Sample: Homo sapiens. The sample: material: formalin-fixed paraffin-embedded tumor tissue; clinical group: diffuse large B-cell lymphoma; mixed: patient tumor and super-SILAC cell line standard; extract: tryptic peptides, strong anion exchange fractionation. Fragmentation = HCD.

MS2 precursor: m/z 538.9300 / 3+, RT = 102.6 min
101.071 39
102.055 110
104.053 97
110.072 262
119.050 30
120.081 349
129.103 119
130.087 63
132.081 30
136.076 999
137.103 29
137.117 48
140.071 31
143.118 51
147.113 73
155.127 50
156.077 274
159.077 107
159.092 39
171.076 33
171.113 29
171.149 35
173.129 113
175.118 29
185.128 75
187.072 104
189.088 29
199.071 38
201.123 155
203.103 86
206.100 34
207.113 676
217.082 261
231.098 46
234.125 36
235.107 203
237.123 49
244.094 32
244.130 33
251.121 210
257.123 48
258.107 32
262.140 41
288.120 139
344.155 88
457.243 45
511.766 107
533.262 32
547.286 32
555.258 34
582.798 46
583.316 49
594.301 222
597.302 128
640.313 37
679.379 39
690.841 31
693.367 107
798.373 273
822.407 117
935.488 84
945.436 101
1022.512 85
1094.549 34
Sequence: AYTDAASLEVHLSTH (99%)
Mods: none
Precursor mass error: -0.2 ppm
Intensity explained: 65%
Precursor neutral mass: 1613.768 Da
Stretches of unproven order: A1-Y2
Assigned peaks:
101.071 39 n/a
102.055 110 immonium E
104.053 97 n/a
110.072 262 immonium H
119.050 30 n/a
120.081 349 n/a
129.103 119 n/a
130.087 63 n/a
132.081 30 n/a
136.076 999 immonium Y
137.103 29 n/a
137.117 48 n/a
140.071 31 n/a
143.118 51 n/a
147.113 73 n/a
155.127 50 n/a
156.077 274 y1
159.077 107 internal-AS
159.092 39 n/a
171.076 33 internal-ST-H2O
171.113 29 n/a
171.149 35 n/a
173.129 113 internal-SL-CO
175.118 29 n/a
185.128 75 n/a
187.072 104 internal-DA
189.088 29 internal-ST
199.071 38 internal-TD-H2O
201.123 155 internal-SL
203.103 86 n/a
206.100 34 n/a
207.113 676 a2
217.082 261 internal-TD
231.098 46 n/a
234.125 36 n/a
235.107 203 b2
237.123 49 n/a
244.094 32 n/a
244.130 33 n/a
251.121 210 n/a
257.123 48 y2
258.107 32 internal-DAA
262.140 41 n/a
288.120 139 internal-TDA
344.155 88 y3
457.243 45 y4
511.766 107 y9++
533.262 32 prec-NH3+++
547.286 32 y10++
555.258 34 n/a
582.798 46 y11++
583.316 49 n/a
594.301 222 y5
597.302 128 n/a
640.313 37 y12++
679.379 39 n/a
690.841 31 y13++
693.367 107 y6
798.373 273 n/a
822.407 117 y7
935.488 84 y8
945.436 101 n/a
1022.512 85 y9
1094.549 34 n/a